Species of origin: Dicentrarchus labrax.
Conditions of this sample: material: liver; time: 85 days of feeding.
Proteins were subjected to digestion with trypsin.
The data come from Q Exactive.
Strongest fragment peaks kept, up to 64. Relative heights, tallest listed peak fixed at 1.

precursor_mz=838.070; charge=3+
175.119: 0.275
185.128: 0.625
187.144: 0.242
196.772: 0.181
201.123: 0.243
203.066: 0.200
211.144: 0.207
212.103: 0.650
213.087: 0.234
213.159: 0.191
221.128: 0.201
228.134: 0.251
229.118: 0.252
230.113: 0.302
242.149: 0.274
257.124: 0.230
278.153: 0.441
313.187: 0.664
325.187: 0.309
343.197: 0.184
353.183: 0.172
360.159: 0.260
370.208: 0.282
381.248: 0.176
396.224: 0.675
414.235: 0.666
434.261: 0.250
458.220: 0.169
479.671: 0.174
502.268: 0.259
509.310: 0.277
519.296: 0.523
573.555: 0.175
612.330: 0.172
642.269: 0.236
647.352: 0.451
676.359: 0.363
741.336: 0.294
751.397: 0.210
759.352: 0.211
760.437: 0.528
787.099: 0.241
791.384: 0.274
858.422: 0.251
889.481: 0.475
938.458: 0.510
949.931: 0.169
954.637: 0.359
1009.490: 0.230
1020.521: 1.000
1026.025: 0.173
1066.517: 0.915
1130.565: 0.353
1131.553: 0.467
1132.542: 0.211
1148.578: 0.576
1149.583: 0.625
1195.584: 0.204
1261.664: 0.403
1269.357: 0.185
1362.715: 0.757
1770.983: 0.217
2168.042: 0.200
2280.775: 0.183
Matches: {"SDGTEVAVVLMDTQGAFDNQSTVK": "90%"}
Mods: none; Elemental formula: C105H170N28O41S; Share of listed intensity explained: 17%; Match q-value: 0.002; Taxon: Dicentrarchus labrax
Peak annotations:
434.261  y4
676.359  y6
791.384  y7
938.458  y8
1009.490  y9
1066.517  y10
203.066  b2
759.352  b8
858.422  b9
642.269  b7-H2O
741.336  b8-H2O
Probably co-isolated: AIQTLQMELQQIMK, charge 2, m/z 837.95; its peaks: b2 185.128, y2 278.153, b3 313.187, b4 414.235, y4 519.296, y5 647.352, y6 760.437, y7 889.481, y8 1020.521, y9 1148.578, y10 1261.664, y11 1362.715